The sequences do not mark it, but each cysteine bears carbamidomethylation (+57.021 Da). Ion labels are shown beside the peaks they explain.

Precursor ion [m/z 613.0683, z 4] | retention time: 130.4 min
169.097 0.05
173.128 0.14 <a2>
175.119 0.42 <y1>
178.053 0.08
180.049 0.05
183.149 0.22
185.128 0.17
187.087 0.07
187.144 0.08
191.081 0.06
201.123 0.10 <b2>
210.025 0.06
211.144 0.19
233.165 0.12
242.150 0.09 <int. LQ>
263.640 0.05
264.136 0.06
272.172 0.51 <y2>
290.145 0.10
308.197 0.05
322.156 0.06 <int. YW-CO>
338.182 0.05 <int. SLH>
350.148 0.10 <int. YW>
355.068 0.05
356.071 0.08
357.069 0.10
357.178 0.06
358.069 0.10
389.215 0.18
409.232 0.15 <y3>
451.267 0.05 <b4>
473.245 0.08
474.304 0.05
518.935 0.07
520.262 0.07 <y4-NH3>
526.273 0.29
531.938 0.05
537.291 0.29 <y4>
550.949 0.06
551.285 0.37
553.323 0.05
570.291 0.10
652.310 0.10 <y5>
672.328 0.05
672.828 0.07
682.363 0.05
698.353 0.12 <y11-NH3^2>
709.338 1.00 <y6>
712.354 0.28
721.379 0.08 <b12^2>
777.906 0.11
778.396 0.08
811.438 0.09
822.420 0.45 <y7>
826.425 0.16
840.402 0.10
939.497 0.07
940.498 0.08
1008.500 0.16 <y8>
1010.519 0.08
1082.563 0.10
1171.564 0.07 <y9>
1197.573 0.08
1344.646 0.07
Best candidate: ISLHNKWGTLQYWLGDQHPR, probability 0.99
Modified residues: none; Chemical formula: C113H165N33O29; Monoisotopic mass: 2448.2451 Da; Precursor mass error: -0.4 ppm; Backbone bonds with an ion: 11 of 19; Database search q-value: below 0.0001; Protein: Uncharacterized protein (LtaPh_2706400, A0A640KK59); Location: 124-143; Protein's organism: Leishmania tarentolae; Precursor neutral mass: 2448.244 Da; Order not fixed by the main ion series: I1-S2, L3-H4, N5-Q11

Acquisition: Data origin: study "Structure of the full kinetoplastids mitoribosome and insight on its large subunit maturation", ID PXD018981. Species in the dataset: Leishmania tarentolae and Trypanosoma cruzi cruzi. Digestion enzyme: trypsin. Peptides were fragmented with HCD and the spectra were recorded on Q Exactive.